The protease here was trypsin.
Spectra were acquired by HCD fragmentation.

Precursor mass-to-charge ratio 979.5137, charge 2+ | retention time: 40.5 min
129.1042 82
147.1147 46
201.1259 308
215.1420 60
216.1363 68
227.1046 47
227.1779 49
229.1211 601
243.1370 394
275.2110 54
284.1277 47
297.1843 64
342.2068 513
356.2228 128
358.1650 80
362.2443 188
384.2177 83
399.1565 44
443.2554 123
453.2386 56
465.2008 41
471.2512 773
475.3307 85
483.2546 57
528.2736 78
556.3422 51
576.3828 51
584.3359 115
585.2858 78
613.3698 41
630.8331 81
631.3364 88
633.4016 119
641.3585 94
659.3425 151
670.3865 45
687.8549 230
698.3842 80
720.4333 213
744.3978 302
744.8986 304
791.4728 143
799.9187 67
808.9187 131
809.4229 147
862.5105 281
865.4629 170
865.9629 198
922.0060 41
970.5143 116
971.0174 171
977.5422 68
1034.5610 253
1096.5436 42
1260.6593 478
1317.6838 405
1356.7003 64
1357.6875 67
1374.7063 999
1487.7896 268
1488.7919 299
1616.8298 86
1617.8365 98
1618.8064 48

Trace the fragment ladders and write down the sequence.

Charge 2+ and m/z 979.5137 put the neutral mass of the precursor at 1957.013 Da.

From the C-terminus, the y series, with water plus one proton (19.018) as its origin:
y1 147.1147: +128.0969 = K
y2 275.2110: +128.0963 = K
y3 362.2443: +87.0333 = S
y4 475.3307: +113.0864 = L/I
y5 576.3828: +101.0521 = T
y6 633.4016: +57.0188 = G
y7 720.4333: +87.0317 = S
y8 791.4728: +71.0395 = A
y9 862.5105: +71.0377 = A
y10 977.5422: +115.0317 = D
y11 1034.5610: +57.0188 = G
y13 1260.6593: +226.0983 = a gap that may be E + P (this step gives no order)
y14 1317.6838: +57.0245 = G
y15 1374.7063: +57.0225 = G
y16 1487.7896: +113.0833 = L/I
y17 1616.8298: +129.0402 = E
Subtracting the last y ion from MH+: 341.19 = a gap of unknown composition

b series from the N-terminal end, starting value H+ (1.007):
b2 229.1211: +228.1138 = a gap that may be D + L/I, or E + V (this step gives no order)
b3 342.2068: +113.0857 = L/I
b4 471.2512: +129.0444 = E
b5 584.3359: +113.0847 = L/I
b6 641.3585: +57.0226 = G
b7 698.3842: +57.0257 = G

Putting the steps together: {228.1138}LELGG{226.0983}GDAASGTLSKK. This is not a full sequence. Read L as L or I.

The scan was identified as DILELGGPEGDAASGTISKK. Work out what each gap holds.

DI accounts for the 228.1138 gap (calc. 228.111).
PE accounts for the 226.0983 gap (calc. 226.095).
The whole peptide comes to 1957.000 Da, against 1957.013 measured.

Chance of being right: 99%
Ions assigned:
* 147.1147 = y1
* 275.2110 = y2
* 362.2443 = y3
* 475.3307 = y4
* 576.3828 = y5
* 633.4016 = y6
* 720.4333 = y7
* 791.4728 = y8
* 862.5105 = y9
* 977.5422 = y10
* 1034.5610 = y11
* 1260.6593 = y13
* 630.8331 = y13^2
* 1317.6838 = y14
* 659.3425 = y14^2
* 1374.7063 = y15
* 687.8549 = y15^2
* 1487.7896 = y16
* 744.3978 = y16^2
* 1616.8298 = y17
* 808.9187 = y17^2
* 865.4629 = y18^2
* 922.0060 = y19^2
* 229.1211 = b2
* 342.2068 = b3
* 471.2512 = b4
* 584.3359 = b5
* 641.3585 = b6
* 698.3842 = b7
* 129.1042 = y1-H2O
* 1356.7003 = y15-H2O
* 1357.6875 = y15-NH3
* 799.9187 = y17-H2O^2
* 453.2386 = b4-H2O
* 201.1259 = a2
* 443.2554 = a4
* 556.3422 = a5
* 670.3865 = a7
* 970.5143 = prec-H2O^2
* 215.1420 = int. TI
* 216.1363 = int. SK
* 227.1046 = int. PE
* 227.1779 = int. IL
* 243.1370 = int. LE
* 284.1277 = int. GPE
* 356.2228 = int. ILE
* 399.1565 = int. PEGD
* 631.3364 = y13^2 isotope
* 744.8986 = y16^2 isotope
* 809.4229 = y17^2 isotope
* 865.9629 = y18^2 isotope
* 971.0174 = prec-H2O^2 isotope
* 1488.7919 = y16 isotope
* 1617.8365 = y17 isotope